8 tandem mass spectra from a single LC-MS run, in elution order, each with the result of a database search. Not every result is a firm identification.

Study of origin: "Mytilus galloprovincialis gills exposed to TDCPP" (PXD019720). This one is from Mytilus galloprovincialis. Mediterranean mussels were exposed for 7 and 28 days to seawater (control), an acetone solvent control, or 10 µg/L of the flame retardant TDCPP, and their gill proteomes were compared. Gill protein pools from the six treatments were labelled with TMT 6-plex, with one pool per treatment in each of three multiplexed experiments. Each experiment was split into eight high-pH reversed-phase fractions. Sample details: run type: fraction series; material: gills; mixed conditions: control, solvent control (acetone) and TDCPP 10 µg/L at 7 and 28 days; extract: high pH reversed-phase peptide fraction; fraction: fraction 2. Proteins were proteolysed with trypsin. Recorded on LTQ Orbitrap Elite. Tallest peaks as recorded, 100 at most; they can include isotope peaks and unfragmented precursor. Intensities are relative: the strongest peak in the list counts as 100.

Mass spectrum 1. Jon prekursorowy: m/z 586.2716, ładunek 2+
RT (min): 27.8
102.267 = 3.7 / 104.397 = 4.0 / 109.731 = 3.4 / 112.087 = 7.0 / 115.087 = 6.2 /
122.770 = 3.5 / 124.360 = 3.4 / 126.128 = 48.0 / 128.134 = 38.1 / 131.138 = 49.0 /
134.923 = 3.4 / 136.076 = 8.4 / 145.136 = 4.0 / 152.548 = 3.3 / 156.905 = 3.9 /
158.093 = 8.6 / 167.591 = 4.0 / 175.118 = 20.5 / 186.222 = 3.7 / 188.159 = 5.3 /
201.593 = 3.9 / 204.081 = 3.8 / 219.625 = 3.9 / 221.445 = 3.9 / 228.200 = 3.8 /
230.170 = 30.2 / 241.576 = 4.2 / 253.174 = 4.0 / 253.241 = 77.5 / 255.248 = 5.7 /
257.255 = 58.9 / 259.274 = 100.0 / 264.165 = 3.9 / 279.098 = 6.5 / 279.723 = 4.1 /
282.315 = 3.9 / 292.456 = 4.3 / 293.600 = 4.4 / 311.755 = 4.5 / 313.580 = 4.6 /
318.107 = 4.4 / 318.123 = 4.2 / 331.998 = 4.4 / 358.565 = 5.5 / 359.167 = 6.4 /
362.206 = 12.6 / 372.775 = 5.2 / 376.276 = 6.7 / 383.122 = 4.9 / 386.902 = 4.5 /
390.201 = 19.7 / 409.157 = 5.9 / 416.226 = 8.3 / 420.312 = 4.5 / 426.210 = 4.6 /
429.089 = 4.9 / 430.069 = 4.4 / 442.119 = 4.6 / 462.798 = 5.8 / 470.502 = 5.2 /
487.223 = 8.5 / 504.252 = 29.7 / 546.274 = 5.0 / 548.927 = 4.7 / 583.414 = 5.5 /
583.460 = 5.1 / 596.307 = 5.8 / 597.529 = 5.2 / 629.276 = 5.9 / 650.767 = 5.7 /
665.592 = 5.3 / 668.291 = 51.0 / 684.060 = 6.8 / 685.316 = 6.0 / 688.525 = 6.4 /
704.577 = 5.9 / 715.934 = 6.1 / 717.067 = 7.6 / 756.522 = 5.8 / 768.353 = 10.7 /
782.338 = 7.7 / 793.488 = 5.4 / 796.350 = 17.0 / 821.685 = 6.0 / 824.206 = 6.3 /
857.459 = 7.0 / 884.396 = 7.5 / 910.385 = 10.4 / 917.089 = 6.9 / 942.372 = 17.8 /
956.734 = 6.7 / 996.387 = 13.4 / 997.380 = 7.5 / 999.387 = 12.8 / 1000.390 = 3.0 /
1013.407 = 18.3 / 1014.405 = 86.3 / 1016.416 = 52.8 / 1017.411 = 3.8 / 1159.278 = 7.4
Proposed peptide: [+229.1629]-C[+57.0215]YDQNSR (40%)
Neutral mass: 1170.529 Da
Explained peaks:
mz,ion
112.087,Imm-R-NH3
126.128,reporter
128.134,reporter
131.138,reporter
136.076,Imm-Y
158.093,y(1)-NH3
175.118,y(1)
230.170,tag ion
359.167,y(3)-NH3
362.206,a(1)
390.201,b(1)
487.223,y(4)-NH3
504.252,y(4)
668.291,b(3)
768.353,a(4)
782.338,y(6)
796.350,b(4)
910.385,b(5)

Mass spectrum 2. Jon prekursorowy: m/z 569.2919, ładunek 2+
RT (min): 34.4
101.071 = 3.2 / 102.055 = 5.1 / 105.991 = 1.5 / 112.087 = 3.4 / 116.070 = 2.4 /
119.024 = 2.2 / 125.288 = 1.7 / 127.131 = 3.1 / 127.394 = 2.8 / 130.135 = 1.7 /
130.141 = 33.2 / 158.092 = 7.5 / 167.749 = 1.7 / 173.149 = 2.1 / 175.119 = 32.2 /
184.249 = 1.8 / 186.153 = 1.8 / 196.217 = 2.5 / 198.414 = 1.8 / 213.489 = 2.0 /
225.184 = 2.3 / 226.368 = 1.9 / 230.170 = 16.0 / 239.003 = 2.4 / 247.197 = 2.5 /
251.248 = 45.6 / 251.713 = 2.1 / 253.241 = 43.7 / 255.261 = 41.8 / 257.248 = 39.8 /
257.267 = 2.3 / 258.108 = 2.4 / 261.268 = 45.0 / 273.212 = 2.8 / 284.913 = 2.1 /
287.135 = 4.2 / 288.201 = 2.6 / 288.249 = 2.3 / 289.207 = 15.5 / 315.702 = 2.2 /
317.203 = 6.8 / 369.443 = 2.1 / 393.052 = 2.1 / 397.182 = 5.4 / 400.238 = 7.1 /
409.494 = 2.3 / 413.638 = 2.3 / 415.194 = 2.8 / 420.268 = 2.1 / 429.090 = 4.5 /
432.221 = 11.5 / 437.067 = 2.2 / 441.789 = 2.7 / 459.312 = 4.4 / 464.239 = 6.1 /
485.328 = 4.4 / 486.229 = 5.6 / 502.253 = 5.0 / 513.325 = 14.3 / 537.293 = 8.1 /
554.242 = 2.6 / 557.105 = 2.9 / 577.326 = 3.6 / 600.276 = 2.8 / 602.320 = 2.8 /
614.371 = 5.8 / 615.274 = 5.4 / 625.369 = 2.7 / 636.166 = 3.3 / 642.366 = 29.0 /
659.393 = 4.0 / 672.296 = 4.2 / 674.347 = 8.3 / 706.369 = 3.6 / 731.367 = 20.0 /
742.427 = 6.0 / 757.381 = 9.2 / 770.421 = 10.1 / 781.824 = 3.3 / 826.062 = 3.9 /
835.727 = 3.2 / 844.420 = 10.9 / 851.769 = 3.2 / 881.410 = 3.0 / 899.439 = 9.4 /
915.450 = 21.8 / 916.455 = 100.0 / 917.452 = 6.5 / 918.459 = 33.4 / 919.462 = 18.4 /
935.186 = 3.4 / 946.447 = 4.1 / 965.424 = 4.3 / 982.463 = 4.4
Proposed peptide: [+229.1629]-SM[+15.9949]LEQER (40%)
Neutral mass: 1136.569 Da
Explained peaks:
mz,ion
101.071,Imm-Q
102.055,Imm-E
112.087,Imm-R-NH3
127.131,reporter
130.135,reporter
130.141,reporter
158.092,y(1)-NH3
175.119,y(1)
230.170,tag ion
287.135,y(2)-NH3
289.207,a(1)
317.203,b(1)
400.238,b(2)-CH4SO
415.194,y(3)-NH3
432.221,y(3)
464.239,b(2)
513.325,b(3)-CH4SO
537.293,p-CH4SO(2+)
577.326,b(3)
642.366,b(4)-CH4SO
674.347,y(5)
706.369,b(4)
757.381,y(6)-CH4SO
770.421,b(5)-CH4SO
946.447,b(6)-NH3

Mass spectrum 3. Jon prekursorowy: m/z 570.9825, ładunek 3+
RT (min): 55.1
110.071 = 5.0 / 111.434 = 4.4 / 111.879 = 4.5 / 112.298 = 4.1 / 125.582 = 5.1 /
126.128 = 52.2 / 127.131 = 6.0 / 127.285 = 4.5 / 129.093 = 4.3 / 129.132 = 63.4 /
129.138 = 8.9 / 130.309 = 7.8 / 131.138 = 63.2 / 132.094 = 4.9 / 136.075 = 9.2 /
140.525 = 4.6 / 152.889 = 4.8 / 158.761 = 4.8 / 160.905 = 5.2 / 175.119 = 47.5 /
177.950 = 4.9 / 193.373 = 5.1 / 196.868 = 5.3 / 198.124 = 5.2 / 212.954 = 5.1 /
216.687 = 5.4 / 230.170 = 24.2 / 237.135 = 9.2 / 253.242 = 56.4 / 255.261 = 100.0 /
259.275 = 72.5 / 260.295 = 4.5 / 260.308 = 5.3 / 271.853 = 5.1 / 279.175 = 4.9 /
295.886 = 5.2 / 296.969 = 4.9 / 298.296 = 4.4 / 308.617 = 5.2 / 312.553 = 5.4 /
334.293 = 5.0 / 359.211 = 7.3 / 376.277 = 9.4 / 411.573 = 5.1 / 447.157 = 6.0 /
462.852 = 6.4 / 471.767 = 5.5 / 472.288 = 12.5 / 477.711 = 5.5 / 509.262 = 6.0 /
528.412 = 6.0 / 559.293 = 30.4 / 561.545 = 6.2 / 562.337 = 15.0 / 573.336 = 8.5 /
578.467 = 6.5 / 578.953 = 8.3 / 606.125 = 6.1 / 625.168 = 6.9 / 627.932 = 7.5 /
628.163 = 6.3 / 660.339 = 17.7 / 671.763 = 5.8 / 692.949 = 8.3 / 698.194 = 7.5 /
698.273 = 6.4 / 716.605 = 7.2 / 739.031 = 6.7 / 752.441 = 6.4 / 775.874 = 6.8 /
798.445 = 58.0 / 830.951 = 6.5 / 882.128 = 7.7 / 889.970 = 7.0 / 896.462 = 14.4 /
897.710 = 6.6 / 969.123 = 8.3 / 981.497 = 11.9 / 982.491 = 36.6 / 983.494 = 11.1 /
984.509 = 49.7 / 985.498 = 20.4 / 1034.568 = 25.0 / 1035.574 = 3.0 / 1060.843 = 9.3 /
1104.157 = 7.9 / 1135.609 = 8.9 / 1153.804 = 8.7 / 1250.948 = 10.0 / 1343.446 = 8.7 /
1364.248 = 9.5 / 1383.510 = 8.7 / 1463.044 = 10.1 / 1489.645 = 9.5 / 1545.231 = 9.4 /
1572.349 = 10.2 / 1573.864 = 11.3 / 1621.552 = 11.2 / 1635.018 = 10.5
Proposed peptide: [+229.1629]-EAETPRPQTSPLR (95%)
Calculated mass: 1709.9263 Da; Mass error: -0.4 ppm; Explained intensity: 34%; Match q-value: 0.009; Neutral mass: 1709.926 Da; Residues whose order the peaks leave open: A2-E3, P5-R6, P7-Q8, S10-L12
Explained peaks:
mz,ion
126.128,reporter
127.131,reporter
129.132,reporter
129.138,reporter
131.138,reporter
175.119,y(1)
230.170,tag ion
359.211,b(1)
472.288,y(4)
559.293,b(3)
573.336,y(5)
660.339,b(4)
798.445,y(7)
896.462,b(6)-NH3
1034.568,y(9)-NH3
1035.574,y(9)-NH3 iso1

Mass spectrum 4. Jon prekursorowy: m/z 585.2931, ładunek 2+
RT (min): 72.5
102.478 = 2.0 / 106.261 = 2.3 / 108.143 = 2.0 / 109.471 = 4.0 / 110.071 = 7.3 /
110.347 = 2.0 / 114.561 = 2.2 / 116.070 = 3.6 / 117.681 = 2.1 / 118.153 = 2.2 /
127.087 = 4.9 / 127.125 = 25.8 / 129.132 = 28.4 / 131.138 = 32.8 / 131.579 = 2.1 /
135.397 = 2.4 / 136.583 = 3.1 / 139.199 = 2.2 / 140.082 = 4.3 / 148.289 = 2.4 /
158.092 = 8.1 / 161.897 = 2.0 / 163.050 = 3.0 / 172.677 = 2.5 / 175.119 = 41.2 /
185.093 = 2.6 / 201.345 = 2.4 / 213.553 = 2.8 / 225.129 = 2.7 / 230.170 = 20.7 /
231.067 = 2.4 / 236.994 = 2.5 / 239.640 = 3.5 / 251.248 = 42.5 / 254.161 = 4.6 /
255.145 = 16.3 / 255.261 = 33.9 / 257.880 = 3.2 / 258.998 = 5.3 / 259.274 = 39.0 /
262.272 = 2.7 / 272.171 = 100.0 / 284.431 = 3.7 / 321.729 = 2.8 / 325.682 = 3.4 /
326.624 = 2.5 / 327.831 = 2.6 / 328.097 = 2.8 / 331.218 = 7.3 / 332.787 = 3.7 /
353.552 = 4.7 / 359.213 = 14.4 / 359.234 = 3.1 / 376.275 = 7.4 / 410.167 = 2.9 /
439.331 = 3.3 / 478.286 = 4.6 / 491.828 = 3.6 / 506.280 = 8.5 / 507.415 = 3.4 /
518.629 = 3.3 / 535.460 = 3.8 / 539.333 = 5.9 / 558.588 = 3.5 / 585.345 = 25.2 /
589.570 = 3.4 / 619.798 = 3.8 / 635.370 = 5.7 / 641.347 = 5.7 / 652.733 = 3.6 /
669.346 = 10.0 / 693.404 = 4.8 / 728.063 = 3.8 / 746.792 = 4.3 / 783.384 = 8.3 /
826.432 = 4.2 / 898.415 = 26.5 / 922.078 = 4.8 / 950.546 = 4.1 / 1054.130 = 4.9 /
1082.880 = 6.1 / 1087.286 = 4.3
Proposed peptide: [+229.1629]-EFYNDPR (75%)
Neutral mass: 1168.572 Da
Explained peaks:
mz,ion
127.125,reporter
129.132,reporter
131.138,reporter
158.092,y(1)-NH3
175.119,y(1)
230.170,tag ion
254.161,y(2)-H2O
255.145,y(2)-NH3
272.171,y(2)
331.218,a(1)
359.213,b(1)
478.286,a(2)
506.280,b(2)
641.347,a(3)
669.346,b(3)
783.384,b(4)
898.415,b(5)

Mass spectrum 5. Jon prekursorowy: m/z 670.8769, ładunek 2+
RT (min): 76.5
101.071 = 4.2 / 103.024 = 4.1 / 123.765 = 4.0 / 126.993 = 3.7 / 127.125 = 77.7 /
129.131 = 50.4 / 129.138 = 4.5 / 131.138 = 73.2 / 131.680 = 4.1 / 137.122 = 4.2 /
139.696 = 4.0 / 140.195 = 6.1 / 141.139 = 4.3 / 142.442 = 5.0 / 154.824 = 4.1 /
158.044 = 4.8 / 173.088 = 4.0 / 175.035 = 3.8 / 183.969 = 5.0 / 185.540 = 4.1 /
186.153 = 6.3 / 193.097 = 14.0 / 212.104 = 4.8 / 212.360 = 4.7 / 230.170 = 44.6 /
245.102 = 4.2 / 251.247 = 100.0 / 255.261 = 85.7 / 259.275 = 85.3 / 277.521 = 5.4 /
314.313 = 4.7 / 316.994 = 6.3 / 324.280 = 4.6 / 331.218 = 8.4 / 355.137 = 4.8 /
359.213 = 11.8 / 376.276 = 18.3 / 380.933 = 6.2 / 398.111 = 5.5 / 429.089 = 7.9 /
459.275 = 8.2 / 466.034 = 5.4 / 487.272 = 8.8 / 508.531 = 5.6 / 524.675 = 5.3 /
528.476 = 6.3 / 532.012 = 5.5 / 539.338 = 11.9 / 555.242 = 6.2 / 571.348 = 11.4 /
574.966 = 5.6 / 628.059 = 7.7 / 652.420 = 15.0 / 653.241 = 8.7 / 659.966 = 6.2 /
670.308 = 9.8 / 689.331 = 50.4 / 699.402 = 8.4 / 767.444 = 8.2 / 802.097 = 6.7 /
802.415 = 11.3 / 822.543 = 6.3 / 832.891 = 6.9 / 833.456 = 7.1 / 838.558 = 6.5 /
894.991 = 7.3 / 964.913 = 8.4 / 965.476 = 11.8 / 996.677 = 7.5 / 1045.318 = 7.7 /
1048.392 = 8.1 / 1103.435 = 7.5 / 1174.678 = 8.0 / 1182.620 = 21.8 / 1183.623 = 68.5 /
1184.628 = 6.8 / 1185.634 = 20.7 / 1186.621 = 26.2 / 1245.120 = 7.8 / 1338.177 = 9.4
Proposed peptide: [+229.1629]-EQSDLYK[+229.1629] (75%)
Neutral mass: 1339.739 Da
Explained peaks:
mz,ion
101.071,Imm-Q
127.125,reporter
129.131,reporter
129.138,reporter
131.138,reporter
230.170,tag ion
331.218,a(1)
359.213,b(1)
376.276,y(1)
459.275,a(2)
487.272,b(2)
539.338,y(2)
652.420,y(3)
689.331,b(4)
767.444,y(4)
802.415,b(5)
965.476,b(6)

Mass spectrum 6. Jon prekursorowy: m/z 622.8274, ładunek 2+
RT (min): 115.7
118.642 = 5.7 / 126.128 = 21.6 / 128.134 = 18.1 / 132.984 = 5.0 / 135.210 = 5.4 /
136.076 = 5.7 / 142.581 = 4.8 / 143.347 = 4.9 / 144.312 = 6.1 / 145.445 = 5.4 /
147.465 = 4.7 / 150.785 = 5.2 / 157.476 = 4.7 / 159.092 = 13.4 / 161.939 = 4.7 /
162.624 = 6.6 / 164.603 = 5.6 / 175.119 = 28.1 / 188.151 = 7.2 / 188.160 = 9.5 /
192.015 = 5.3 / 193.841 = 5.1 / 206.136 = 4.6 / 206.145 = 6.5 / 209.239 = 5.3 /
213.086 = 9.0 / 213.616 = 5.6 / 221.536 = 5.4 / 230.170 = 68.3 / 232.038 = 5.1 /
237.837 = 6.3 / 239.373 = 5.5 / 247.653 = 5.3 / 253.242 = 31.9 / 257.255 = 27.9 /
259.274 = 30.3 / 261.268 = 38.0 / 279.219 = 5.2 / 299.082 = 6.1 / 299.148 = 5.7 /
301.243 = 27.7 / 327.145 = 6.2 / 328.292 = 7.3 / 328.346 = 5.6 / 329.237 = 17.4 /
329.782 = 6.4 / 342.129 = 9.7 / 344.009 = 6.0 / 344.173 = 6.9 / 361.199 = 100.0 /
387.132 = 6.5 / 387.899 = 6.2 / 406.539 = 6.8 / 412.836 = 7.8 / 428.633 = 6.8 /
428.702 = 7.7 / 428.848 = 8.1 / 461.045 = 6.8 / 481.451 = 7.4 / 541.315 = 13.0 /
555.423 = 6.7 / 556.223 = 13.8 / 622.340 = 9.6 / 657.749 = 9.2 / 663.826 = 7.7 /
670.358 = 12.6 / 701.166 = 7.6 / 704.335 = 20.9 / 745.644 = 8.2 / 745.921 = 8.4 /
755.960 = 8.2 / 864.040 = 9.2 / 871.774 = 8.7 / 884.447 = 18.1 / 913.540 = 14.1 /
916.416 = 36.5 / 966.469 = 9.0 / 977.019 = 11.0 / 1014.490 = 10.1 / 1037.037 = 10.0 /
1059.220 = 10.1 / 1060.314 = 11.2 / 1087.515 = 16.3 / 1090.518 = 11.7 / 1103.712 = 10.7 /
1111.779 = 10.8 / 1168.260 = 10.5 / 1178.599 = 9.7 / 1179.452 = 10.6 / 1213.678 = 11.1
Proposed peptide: [+229.1629]-VPDEVDWR (50%)
Neutral mass: 1243.640 Da
Explained peaks:
mz,ion
126.128,reporter
128.134,reporter
159.092,Imm-W
175.119,y(1)
230.170,tag ion
301.243,a(1)
329.237,b(1)
342.129,internal PDE
344.173,y(2)-NH3
361.199,y(2)
541.315,b(3)
556.223,internal PDEVD
670.358,b(4)
704.335,y(5)
884.447,b(6)
916.416,y(7)

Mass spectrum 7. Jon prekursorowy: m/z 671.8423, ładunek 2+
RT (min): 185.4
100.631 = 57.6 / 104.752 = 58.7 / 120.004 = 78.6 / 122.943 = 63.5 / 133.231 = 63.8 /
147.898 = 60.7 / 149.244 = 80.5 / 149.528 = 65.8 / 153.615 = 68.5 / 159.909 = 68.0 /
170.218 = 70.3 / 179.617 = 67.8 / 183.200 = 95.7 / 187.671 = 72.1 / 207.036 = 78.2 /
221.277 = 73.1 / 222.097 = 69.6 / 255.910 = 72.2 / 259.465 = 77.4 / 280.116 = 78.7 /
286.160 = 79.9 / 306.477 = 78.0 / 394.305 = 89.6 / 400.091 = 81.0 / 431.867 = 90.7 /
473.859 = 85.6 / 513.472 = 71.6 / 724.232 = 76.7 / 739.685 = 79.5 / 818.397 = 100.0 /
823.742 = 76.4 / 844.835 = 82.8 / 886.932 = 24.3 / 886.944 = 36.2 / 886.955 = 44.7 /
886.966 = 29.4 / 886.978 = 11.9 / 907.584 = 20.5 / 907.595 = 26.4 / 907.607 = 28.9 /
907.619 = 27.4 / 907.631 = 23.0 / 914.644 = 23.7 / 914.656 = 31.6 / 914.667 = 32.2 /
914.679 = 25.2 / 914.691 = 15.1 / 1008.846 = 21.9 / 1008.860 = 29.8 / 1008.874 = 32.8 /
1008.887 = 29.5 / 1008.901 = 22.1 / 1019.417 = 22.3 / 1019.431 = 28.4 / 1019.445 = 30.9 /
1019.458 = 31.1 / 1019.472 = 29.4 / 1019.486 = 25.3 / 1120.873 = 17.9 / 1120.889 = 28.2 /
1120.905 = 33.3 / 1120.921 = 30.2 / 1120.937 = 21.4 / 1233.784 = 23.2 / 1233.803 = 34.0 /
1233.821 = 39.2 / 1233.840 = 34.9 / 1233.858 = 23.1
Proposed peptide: no peptide assigned
Neutral mass: 1341.670 Da

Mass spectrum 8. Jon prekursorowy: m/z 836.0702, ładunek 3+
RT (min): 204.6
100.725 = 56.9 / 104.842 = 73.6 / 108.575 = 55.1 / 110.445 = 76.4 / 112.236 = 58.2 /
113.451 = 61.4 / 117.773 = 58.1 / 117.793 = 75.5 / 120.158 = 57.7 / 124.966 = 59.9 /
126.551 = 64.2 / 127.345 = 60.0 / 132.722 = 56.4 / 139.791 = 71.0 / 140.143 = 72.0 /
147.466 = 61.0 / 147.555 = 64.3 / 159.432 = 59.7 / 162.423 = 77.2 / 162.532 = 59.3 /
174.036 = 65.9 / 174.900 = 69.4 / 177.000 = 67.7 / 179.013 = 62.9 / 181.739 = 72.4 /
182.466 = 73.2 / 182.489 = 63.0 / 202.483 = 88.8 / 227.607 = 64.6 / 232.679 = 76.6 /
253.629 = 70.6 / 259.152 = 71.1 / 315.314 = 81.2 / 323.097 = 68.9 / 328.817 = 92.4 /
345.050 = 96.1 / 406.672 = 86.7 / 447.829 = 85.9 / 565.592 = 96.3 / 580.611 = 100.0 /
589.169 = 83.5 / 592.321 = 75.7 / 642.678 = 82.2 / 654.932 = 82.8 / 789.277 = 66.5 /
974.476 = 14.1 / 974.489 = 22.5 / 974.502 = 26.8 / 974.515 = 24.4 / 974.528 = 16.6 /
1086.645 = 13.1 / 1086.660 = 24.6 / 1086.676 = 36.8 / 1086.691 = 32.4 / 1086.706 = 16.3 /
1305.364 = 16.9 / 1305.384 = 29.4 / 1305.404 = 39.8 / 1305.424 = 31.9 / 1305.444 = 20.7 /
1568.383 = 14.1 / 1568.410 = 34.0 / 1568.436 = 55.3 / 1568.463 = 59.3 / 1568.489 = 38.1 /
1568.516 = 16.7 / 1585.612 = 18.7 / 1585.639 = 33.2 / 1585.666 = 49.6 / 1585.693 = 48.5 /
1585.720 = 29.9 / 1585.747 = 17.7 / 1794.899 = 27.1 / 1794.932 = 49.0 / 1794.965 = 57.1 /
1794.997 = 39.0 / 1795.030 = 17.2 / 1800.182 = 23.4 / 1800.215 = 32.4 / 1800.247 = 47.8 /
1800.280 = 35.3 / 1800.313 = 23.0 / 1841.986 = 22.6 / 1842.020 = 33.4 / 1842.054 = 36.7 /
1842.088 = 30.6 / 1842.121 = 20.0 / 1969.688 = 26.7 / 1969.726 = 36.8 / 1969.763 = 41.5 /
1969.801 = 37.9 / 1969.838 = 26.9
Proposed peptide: unassigned
Neutral mass: 2505.189 Da